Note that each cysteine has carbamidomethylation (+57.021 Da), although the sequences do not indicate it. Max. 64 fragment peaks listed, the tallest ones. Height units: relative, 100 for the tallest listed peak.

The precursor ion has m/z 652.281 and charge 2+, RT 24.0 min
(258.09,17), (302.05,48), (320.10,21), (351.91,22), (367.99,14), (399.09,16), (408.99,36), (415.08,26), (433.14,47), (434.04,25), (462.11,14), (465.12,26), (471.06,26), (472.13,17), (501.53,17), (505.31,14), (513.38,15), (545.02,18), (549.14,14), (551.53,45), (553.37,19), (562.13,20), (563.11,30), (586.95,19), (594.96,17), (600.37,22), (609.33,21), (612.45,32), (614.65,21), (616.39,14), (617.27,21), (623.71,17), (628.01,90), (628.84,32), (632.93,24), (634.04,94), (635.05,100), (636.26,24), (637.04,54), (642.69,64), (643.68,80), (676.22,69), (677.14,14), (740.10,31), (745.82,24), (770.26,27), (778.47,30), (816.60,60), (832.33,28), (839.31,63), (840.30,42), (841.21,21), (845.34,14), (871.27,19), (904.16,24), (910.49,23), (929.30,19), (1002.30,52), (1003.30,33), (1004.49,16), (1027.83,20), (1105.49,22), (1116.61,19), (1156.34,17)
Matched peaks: 433.14 (y5) | 562.13 (y6 +E) | 676.22 (y7 +N) | 839.31 (y8 +Y) | 1002.30 (y9 +Y) | 302.05 (b3 +SDV) | 465.12 (b4 +Y) | 871.27 (b7 +YNE) | 643.68 (p-H2O²⁺) | 677.14 (y7 M+1) | 840.30 (y8 M+1) | 1003.30 (y9 M+1)
Ranking:
1) SDVYYNEGSGGR [0.99]
PTMs: none
Chemical formula: C54H78N16O22
Monoisotopic mass: 1302.5477 Da
Intensity explained: 26%
Cleavages seen: 5 of 11
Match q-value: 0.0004
Stretches of unproven order: S1-V3, G8-R12

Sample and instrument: The peptides come from proteins digested with trypsin. These are CID spectra. Fragments were measured at unit resolution, so match them within 0.5 m/z.